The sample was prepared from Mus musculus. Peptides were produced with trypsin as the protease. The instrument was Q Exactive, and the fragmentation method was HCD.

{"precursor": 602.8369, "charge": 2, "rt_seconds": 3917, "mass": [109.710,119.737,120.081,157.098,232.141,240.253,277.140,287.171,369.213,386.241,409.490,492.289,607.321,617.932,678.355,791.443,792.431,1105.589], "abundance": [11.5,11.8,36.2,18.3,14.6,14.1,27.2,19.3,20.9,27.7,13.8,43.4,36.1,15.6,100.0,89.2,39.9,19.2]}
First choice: VGSGLLADFLGR (99%)
Modifications: none
Formula: C54H89N15O16
Monoisotopic mass: 1203.6612 Da
Mass error: -1.6 ppm
Share of listed intensity explained: 60%
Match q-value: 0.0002
Observed mass: 1203.659 Da
Order not shown by the fragments: V1-G2, S3-L5, F9-L10, G11-R12
Peak identities:
120.08 → imm F
157.10 → b(2)+
232.14 → y(2)+
492.29 → y(4)+
607.32 → y(5)+
678.36 → y(6)+
791.44 → y(7)+